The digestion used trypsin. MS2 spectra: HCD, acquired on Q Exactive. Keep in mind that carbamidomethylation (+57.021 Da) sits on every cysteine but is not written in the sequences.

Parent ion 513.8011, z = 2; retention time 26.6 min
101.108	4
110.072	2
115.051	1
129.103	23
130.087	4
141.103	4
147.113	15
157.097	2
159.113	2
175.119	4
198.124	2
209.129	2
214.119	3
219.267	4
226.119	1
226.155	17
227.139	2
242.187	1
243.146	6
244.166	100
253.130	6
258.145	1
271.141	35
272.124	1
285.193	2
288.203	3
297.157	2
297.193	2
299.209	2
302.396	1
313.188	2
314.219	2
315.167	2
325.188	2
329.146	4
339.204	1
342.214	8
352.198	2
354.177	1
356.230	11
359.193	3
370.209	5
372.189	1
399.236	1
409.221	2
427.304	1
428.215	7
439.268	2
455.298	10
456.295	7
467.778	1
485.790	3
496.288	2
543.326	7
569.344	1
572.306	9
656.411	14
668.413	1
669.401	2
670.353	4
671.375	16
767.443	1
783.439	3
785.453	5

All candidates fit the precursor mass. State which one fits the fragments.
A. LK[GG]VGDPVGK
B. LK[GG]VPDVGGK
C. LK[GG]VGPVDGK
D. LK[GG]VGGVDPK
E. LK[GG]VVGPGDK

Answer: D
Matches (b and y ions) = 6 for A, 5 for B, 6 for C, 11 for D and 5 for E.

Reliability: firm
Interpreted peaks:
m/z 101.108: K immonium
m/z 115.051: internal-GG
m/z 129.103: y(1)-18
m/z 130.087: y(1)-17
m/z 147.113: y(1)
m/z 157.097: internal-VG
m/z 214.119: internal-VGG
m/z 226.155: y(2)-18
m/z 227.139: y(2)-17
m/z 244.166: y(2)
m/z 258.145: y(5)^2
m/z 272.124: internal-GVD
m/z 313.188: internal-VGGV
m/z 314.219: internal-K[GG]V-28
m/z 329.146: internal-GGVD
m/z 339.204: b(2)-17
m/z 342.214: internal-K[GG]V
m/z 356.230: b(2)
m/z 359.193: y(3)
m/z 399.236: internal-K[GG]VG
m/z 427.304: a(3)
m/z 455.298: b(3)
m/z 569.344: b(5)
m/z 572.306: y(6)
m/z 668.413: b(6)
m/z 671.375: y(7)
m/z 783.439: b(7)